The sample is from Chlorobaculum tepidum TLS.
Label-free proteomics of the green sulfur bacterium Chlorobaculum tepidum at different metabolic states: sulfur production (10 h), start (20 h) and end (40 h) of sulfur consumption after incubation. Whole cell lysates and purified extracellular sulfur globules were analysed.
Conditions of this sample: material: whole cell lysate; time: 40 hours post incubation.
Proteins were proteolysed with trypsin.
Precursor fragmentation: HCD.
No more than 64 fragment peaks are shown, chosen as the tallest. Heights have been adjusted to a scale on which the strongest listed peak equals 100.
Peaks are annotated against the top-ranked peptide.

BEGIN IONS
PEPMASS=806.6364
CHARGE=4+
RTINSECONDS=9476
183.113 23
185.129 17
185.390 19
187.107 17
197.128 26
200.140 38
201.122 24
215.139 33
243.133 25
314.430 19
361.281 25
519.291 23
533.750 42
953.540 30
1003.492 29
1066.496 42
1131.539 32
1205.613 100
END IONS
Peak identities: {"a2": 215.139, "b2": 243.133, "b11++": 533.750, "b11": 1066.496, "y10": 1131.539}
Assignment: ELIGHM[+15.9949]SPGGALAIADLDAEDGLFHNDATEK (prob. 60%)